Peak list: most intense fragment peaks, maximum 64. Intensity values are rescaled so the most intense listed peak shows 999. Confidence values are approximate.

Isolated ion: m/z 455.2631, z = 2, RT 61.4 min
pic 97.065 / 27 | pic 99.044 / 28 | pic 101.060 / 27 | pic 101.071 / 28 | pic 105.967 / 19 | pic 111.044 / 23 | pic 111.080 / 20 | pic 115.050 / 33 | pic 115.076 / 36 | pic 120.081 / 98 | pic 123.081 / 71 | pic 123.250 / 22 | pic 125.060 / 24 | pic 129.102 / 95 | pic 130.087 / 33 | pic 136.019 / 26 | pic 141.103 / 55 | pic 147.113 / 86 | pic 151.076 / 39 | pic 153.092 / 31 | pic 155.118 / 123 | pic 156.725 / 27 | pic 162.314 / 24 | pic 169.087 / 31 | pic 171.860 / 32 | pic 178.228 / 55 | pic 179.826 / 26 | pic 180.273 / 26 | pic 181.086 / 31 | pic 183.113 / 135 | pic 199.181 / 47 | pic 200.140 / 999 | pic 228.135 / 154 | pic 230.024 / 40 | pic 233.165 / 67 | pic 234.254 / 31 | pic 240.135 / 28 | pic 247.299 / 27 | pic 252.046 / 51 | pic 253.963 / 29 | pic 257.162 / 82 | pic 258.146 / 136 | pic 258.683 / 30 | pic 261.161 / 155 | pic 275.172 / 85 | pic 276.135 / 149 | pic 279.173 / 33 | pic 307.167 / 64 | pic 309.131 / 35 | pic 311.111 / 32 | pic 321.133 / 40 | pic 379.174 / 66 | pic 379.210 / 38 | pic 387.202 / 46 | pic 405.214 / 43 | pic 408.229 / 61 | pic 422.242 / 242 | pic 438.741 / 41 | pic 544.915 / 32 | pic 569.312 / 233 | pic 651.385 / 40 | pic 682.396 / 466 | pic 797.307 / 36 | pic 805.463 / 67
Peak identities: 147.113 y1, 275.172 y2, 422.242 y3, 569.312 y4, 682.396 y5, 228.135 b2, 129.102 y1-18, 130.087 y1-17, 257.162 y2-18, 258.146 y2-17, 405.214 y3-17, 200.140 a2, 233.165 internal-LF-28, 261.161 internal-LF, 276.135 internal-FQ, 408.229 internal-LFF, 101.071 imm(Q), 120.081 imm(F)
Putative IDs:
1. NILFFQK (0.99)
PTMs: none; Elemental formula: C45H68N10O10; Calculated mass: 908.5120 Da; Precursor error: -0.4 ppm; Observed mass: 908.512 Da; Stretches of unproven order: N1-I2

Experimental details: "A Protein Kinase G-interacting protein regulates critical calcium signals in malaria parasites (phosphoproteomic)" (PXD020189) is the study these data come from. The sample analysed here came from Plasmodium berghei ANKA. Sample details: strain: ANKA. Cleaved with trypsin. Spectra were acquired on Orbitrap Fusion Lumos.